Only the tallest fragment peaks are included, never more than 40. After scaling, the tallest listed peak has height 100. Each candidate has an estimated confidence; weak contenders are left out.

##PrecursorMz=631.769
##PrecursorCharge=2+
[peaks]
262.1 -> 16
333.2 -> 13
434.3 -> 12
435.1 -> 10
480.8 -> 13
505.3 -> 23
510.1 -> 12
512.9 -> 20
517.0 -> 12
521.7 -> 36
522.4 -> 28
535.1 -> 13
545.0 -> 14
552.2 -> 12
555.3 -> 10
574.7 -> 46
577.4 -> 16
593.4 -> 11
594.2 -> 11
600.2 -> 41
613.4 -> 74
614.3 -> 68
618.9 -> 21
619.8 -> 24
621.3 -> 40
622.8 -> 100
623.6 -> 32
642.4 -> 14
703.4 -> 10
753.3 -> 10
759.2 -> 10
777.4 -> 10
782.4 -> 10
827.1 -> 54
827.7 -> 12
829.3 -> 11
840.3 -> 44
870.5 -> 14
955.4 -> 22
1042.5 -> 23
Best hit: GYSDSTM(+15.99)ATASR - 99%
Molecular formula: C49H79N15O22S
Cleavages seen: 8 of 11
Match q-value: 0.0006
Protein match: Saccharopine dehydrogenase NADP binding domain-containing protein (KP509_19G051700, A0A8T2SK55)
Taxon: Ceratopteris richardii
Measured neutral mass: 1261.523 Da
Matched peaks: y2 at 262.1; y3 at 333.2; y4 at 434.3; y5 at 505.3; b5 at 510.1; y10-H2O 2+ at 512.9; y10 2+ at 521.7; precursor-H2O 2+ at 622.8; y7 at 753.3; b8 at 829.3; y8 at 840.3; y9 at 955.4; y10 at 1042.5

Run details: The sample under study is from Ceratopteris richardii. The sample: run type: fraction series; material: frond extract; extract: native extract, size exclusion chromatography. Digested with trypsin. Mass spectrometer: Orbitrap Fusion. MS2 resolution: low (0.5 m/z tolerance).